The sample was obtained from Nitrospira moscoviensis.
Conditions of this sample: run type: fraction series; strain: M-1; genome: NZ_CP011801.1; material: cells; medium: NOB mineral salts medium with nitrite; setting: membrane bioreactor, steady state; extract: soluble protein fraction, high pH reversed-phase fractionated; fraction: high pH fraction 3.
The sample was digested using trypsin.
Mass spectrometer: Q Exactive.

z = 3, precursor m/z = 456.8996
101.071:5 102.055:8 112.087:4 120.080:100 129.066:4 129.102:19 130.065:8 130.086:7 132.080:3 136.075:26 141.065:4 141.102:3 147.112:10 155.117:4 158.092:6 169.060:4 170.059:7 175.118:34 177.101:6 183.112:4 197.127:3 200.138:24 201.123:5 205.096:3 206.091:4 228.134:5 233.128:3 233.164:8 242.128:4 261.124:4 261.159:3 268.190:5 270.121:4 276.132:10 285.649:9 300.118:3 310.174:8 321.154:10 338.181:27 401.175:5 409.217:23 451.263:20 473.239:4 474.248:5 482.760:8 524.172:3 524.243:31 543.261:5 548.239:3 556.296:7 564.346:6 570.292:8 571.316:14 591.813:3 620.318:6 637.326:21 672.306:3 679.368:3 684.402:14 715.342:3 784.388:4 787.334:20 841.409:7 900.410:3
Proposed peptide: EGAFREDLLYR 99%
Theoretical neutral mass: 1367.6834 Da | Precursor error: -4.7 ppm | Bonds covered: 9 of 10 | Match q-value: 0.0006 | Observed mass: 1367.677 Da
Annotated peaks:
- 101.071: internal GA-CO
- 102.055: a1
- 112.087: Imm-R-NH3
- 120.080: Imm-F
- 129.066: internal GA
- 136.075: Imm-Y
- 158.092: y1-NH3
- 169.060: b2-H2O
- 175.118: y1
- 276.132: internal GAF
- 321.154: y2-NH3
- 338.181: y2
- 401.175: internal RED
- 451.263: y3
- 474.248: y7-NH3++
- 482.760: y7++
- 543.261: b5-H2O
- 548.239: internal FRED
- 556.296: y8++
- 564.346: y4
- 591.813: y9++
- 620.318: y10++
- 672.306: b6-H2O
- 679.368: y5
- 787.334: b7-H2O
- 900.410: b8-H2O